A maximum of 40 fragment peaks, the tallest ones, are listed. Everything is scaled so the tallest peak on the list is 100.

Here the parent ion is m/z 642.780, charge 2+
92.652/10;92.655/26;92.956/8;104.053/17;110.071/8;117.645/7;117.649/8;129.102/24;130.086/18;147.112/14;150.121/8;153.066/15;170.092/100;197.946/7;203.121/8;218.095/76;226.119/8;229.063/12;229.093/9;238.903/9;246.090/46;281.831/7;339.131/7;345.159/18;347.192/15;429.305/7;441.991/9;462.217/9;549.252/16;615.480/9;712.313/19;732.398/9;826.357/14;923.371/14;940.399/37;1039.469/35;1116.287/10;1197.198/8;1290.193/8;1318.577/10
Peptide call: NMVNNYSDAEK - 99%
Calculated monoisotopic mass: 1283.5452 Da
Matched intensity: 56%
From protein: Epsin 2 (EPN2, A0A671YPJ9)
Residues the ladder does not order: N1-M2, A9-E10
Assignments:
92.652/10 ?;92.655/26 ?;92.956/8 ?;104.053/17 immonium M;110.071/8 ?;117.645/7 ?;117.649/8 ?;129.102/24 y(1)-H2O;130.086/18 y(1)-NH3;147.112/14 y(1);150.121/8 ?;153.066/15 ?;170.092/100 ?;197.946/7 ?;203.121/8 ?;218.095/76 a(2);226.119/8 ?;229.063/12 b(2)-NH3;229.093/9 int. NN;238.903/9 ?;246.090/46 b(2);281.831/7 ?;339.131/7 ?;345.159/18 b(3);347.192/15 y(3);429.305/7 ?;441.991/9 ?;462.217/9 y(4);549.252/16 y(5);615.480/9 ?;712.313/19 y(6);732.398/9 ?;826.357/14 y(7);923.371/14 y(8)-NH3;940.399/37 y(8);1039.469/35 y(9);1116.287/10 ?;1197.198/8 ?;1290.193/8 ?;1318.577/10 ?

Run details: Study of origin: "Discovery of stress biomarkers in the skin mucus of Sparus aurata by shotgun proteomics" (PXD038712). This one is from Sparus aurata. Sample conditions: material: skin mucus; treatment: hypoxia. The peptides come from proteins digested with trypsin. The peptides were measured on Q Exactive.